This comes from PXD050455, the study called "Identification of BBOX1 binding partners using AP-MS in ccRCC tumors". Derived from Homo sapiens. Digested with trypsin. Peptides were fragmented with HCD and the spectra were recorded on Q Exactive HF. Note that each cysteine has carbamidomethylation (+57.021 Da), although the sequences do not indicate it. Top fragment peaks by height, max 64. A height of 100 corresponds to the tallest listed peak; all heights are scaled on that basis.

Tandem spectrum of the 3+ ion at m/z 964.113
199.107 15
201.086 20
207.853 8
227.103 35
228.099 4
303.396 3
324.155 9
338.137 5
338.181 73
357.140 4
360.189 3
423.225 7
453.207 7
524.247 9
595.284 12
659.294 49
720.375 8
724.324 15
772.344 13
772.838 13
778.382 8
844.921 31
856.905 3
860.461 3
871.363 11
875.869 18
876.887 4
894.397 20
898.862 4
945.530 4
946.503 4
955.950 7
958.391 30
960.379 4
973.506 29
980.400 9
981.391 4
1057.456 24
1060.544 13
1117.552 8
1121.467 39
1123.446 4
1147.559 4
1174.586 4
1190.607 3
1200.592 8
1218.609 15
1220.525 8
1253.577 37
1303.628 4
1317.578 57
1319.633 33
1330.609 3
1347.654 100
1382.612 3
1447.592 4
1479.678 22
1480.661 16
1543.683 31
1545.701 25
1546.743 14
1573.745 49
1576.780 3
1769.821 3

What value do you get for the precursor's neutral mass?
The m/z less the proton mass (1.00728), all multiplied by 3, is 2889.317 Da.

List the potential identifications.
1. AELSYRGPVSGTEPEPVYSM[+15.9949]EAADYR [confident]

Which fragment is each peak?
y2: 338.181
y3: 453.207
y4: 524.247
y5: 595.284
y6: 724.324
y7: 871.363
y8: 958.391
y9: 1121.467
y10: 1220.525
y11: 1317.578
y11^2+: 659.294
y13: 1543.683
y13^2+: 772.344
y19^2+: 1057.456
b2: 201.086
b6: 720.375
b9: 973.506
b10: 1060.544
b11: 1117.552
b12: 1218.609
b13: 1347.654
b15: 1573.745
y8-64: 894.397
y11-64: 1253.577
y13-64: 1479.678
b12-18: 1200.592
b13-17: 1330.609
b15-18^2+: 778.382
EP-28 internal: 199.107
EP internal: 227.103
PEP internal: 324.155
PVY internal: 360.189
PEPV internal: 423.225

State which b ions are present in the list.
b2, b6, b9, b10, b11, b12, b13 and b15.